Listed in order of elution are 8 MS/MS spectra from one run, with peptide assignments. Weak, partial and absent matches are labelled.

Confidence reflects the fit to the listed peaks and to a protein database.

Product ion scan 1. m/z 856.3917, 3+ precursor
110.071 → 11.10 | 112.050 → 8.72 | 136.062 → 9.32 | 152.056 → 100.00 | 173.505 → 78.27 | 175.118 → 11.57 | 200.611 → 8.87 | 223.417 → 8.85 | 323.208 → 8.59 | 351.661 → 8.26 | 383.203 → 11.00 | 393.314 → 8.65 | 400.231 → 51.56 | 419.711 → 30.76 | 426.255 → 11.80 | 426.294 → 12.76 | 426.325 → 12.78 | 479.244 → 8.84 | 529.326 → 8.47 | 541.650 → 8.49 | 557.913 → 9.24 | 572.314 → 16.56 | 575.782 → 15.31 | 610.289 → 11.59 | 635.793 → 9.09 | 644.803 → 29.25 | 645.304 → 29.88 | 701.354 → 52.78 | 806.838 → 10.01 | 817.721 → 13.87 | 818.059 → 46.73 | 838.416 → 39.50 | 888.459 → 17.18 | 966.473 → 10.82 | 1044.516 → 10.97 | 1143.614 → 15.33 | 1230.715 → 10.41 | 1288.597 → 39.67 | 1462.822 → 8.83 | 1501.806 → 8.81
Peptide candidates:
1. (tmt)-VQQSSESSTSS(ph)PSQHEATPGAR (toss-up, 40%)
2. (tmt)-VQQSSES(ph)STSSPSQHEATPGAR (long shot, 30%)
3. (tmt)-VQQSSESS(ph)TSSPSQHEATPGAR (long shot, 10%)
4. (tmt)-VQQSSESSTS(ph)SPSQHEATPGAR (long shot, 5%)
5. none of these (long shot, 15%)
Marked peaks, assuming the first:
701.354,y7
400.231,y4
838.416,y8
419.711,y8^2
888.459,b6
572.314,y6
575.782,y11^2
610.289,y12-98^2
175.118,y1
110.071,immonium H
383.203,y4-17
1044.516,b8-18
966.473,y9

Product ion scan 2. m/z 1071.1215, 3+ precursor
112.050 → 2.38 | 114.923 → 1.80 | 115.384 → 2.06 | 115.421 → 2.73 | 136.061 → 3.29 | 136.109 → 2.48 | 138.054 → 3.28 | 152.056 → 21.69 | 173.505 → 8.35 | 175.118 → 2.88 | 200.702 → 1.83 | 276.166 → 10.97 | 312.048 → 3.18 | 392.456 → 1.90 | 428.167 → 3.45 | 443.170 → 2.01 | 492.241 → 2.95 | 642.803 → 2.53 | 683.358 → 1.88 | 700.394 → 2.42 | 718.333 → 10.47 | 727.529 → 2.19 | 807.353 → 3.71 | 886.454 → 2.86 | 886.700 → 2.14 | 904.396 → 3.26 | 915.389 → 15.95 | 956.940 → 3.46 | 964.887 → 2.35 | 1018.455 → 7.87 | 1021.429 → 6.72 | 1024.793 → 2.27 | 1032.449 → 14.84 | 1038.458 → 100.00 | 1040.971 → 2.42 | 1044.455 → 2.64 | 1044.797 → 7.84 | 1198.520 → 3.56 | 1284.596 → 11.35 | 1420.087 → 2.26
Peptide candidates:
1. (tmt)-GGRAEGEGEPDSEREPES(ph)EGEPESETR (likely, 80%)
2. (tmt)-GGRAEGEGEPDS(ph)EREPESEGEPESETR (long shot, 10%)
Protein match: Transcription elongation factor A protein-like 2 (TCEAL2, Q9H3H9)
Taxon: Homo sapiens
Marked peaks, assuming the first:
1038.458,prec-98^3
915.389,y16-98^2
1284.596,b11
276.166,y2
718.333,y6
1021.429,y18-98^2
807.353,y14-98^2
1198.520,b21-98^2
904.396,y8
492.241,y4
175.118,y1
886.454,b7
642.803,b11^2
700.394,b5
1040.971,b18-98^2
683.358,b5-17

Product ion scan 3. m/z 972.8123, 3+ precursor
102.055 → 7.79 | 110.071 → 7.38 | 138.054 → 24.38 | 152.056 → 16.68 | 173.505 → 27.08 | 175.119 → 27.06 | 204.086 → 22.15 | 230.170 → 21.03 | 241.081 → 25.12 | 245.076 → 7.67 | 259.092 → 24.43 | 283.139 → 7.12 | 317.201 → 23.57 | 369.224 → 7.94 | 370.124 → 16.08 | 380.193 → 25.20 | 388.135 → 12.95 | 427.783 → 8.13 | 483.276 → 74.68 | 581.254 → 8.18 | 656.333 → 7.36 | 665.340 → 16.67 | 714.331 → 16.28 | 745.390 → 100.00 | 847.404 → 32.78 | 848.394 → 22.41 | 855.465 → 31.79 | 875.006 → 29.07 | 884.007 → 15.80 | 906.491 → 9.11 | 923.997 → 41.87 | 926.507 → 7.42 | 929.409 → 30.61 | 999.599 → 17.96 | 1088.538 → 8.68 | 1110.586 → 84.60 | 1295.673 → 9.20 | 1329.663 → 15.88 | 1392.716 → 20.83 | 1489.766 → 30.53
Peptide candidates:
1. (tmt)-SPS(ph)PPTQHTGQPPGQPSAPSQLSAPR (very likely, 90%)
Cleavages seen: 9 of 25
Protein match: Rho GTPase-activating protein 17 (ARHGAP17, Q68EM7)
Taxon: Homo sapiens
Marked peaks:
745.390,y15^2
1110.586,y11
483.276,b3-98
855.465,y8
1489.766,y15
175.119,y1
380.193,internal GQPP
317.201,b1
230.170,whole tag
1392.716,y14
665.340,b11-98^2
714.331,b11^2
1329.663,b11-98
1295.673,y13
906.491,b7-98
581.254,b3
926.507,y9
110.071,immonium H
283.139,internal GQP

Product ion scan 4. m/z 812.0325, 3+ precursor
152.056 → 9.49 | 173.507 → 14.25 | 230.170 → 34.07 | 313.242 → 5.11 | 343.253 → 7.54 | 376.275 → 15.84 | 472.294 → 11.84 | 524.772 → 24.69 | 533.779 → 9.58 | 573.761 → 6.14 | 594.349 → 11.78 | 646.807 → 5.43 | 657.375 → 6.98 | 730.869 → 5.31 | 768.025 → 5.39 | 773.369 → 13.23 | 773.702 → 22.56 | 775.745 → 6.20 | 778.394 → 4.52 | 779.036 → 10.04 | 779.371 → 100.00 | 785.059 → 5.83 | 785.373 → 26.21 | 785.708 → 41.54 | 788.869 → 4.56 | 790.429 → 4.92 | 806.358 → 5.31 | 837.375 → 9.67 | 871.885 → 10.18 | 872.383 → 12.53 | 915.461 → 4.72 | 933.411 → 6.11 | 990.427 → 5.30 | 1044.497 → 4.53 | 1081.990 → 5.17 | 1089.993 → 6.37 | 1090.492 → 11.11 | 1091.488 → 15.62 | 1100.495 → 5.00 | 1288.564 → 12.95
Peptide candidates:
1. (tmt)-LEGQEEEEDNRDS(ph)SMK(tmt) (near certain, 98%)
Cleavages seen: 9 of 15
Protein match: Chromogranin-A (CHGA, P10645)
Taxon: Homo sapiens
Marked peaks:
779.371,prec-98^3
230.170,whole tag
524.772,y7-98^2
376.275,y1
1288.564,b9
872.383,b13-98^2 13C
472.294,b2
594.349,y3
871.885,b13-98^2
837.375,b12^2
343.253,b1
657.375,b4
573.761,y7^2
646.807,y9-98^2
806.358,prec-17^3
915.461,b6
1044.497,b7
778.394,y5-98

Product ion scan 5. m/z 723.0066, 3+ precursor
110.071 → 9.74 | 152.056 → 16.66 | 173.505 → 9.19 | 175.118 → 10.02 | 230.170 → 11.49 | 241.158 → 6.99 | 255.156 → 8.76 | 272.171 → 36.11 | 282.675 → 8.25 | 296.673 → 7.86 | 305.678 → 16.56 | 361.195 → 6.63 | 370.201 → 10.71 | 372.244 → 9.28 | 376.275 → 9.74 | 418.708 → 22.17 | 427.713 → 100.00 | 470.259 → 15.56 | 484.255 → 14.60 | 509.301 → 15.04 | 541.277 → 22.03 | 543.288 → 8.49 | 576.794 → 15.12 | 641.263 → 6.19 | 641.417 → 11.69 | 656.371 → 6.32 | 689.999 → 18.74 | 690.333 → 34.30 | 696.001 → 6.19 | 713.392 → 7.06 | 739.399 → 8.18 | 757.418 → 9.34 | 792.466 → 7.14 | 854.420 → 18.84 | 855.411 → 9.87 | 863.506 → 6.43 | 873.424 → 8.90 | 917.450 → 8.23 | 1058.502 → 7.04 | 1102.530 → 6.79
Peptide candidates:
1. (tmt)-AAHTEDINAC(cam)TLTTS(ph)PR (very likely, 95%)
Cleavages seen: 11 of 16
Protein match: RAF proto-oncogene serine/threonine-protein kinase (RAF1, P04049)
Taxon: Homo sapiens
Marked peaks:
427.713,b6^2
272.171,y2
418.708,b6-18^2
541.277,b8^2
854.420,b6
305.678,b4^2
576.794,b9^2
509.301,b3
484.255,b7^2
230.170,whole tag
370.201,b5^2
175.118,y1
110.071,immonium H
757.418,y7-98
372.244,b2
255.156,b3^2
543.288,y5-98
917.450,y8-98
739.399,b5
296.673,b4-18^2
1102.530,y10-98
361.195,b5-18^2
656.371,y6-98
641.263,y5

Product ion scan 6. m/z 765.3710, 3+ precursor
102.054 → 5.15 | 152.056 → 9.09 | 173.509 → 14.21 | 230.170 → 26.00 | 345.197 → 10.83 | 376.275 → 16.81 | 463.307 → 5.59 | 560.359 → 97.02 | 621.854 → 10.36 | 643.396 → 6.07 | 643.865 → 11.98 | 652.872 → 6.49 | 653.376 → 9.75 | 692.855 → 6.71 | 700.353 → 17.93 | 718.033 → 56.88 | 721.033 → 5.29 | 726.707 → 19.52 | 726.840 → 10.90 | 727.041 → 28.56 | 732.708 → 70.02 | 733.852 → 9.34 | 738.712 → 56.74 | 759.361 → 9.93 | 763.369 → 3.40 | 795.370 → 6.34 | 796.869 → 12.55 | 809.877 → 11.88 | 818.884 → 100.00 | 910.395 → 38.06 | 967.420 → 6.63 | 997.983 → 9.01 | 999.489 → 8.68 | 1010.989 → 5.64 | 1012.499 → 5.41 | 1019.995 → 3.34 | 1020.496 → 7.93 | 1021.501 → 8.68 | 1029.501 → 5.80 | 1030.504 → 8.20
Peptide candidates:
1. (tmt)-DYSEADGLSERTT(ph)PSK(tmt) (very likely, 95%)
Cleavages seen: 8 of 15
Protein match: Band 4.1-like protein 1 (EPB41L1, Q9H4G0)
Taxon: Homo sapiens
Marked peaks:
818.884,b13-98^2
560.359,y3
732.708,prec-98^3
910.395,b6
230.170,whole tag
376.275,y1
643.865,y10-98^2
726.840,b11^2
345.197,b1
759.361,prec-18^3
692.855,y10^2
967.420,b7
795.370,b5
643.396,y4-98
463.307,y2
102.054,immonium E

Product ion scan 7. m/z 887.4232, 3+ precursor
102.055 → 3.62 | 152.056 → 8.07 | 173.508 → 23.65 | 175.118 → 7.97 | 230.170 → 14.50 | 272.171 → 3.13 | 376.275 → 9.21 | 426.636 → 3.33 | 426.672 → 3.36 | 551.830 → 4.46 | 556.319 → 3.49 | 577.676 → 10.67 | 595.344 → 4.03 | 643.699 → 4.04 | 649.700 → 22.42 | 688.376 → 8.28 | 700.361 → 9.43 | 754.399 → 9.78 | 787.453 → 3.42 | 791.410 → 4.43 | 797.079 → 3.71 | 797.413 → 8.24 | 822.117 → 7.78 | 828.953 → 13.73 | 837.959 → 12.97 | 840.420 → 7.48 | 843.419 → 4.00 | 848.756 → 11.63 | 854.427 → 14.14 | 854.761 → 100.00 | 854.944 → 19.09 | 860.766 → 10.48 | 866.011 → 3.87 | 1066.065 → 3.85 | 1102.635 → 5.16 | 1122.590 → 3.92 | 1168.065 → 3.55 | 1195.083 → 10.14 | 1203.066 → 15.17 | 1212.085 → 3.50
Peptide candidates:
1. (ac)-MEES(ph)DSEK(tmt)TTEK(tmt)ENLGPR (toss-up, 45%)
2. (ac)-MEESDS(ph)EK(tmt)TTEK(tmt)ENLGPR (toss-up, 40%)
3. none of these (long shot, 15%)
Protein match: Ras-related GTP-binding protein B (RRAGB, Q5VZM2)
Taxon: Homo sapiens
Marked peaks, assuming the first:
854.761,prec-98^3
230.170,whole tag
175.118,y1
866.011,y11^2
1066.065,y15-98^2
102.055,immonium E
556.319,y5
272.171,y2

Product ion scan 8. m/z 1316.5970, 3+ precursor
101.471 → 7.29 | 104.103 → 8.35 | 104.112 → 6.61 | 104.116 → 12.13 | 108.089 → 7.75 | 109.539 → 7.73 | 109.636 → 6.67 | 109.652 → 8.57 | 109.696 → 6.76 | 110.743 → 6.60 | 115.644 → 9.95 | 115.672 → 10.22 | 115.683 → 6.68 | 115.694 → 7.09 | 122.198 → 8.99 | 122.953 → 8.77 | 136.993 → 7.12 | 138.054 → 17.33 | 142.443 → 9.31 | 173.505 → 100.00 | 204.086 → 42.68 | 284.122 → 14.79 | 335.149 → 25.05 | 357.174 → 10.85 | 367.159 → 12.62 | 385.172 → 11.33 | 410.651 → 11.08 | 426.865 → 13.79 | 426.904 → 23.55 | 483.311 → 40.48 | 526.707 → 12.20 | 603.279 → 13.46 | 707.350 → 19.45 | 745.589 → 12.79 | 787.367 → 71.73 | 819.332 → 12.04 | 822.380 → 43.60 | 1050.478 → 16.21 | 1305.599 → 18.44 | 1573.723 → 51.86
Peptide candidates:
1. (tmt)-LAS(ph)PSGSTSSGLEVVAPEGTS(ph)APGGGPGTLDDSATIC(cam)R (long shot, 15%)
2. (tmt)-LAS(ph)PSGSTSS(ph)GLEVVAPEGTSAPGGGPGTLDDSATIC(cam)R (long shot, 10%)
3. (tmt)-LAS(ph)PSGSTS(ph)SGLEVVAPEGTSAPGGGPGTLDDSATIC(cam)R (long shot, 10%)
4. (tmt)-LAS(ph)PSGSTSSGLEVVAPEGT(ph)SAPGGGPGTLDDSATIC(cam)R (long shot, 10%)
5. none of these (toss-up, 55%)
Marked peaks, assuming the first:
787.367,y16^2
1573.723,y16
483.311,b3-98
335.149,y2
707.350,y6
1305.599,y12
1050.478,y9
284.122,internal PEG
385.172,internal PEGT

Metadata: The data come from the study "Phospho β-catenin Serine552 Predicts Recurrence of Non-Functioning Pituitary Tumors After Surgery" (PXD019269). Sample from Homo sapiens. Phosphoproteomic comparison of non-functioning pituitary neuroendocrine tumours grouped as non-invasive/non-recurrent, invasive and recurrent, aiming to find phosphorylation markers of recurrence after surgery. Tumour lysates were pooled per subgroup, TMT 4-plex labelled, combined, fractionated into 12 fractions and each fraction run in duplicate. Digestion: trypsin. Instrument = LTQ Orbitrap; fragmentation = HCD.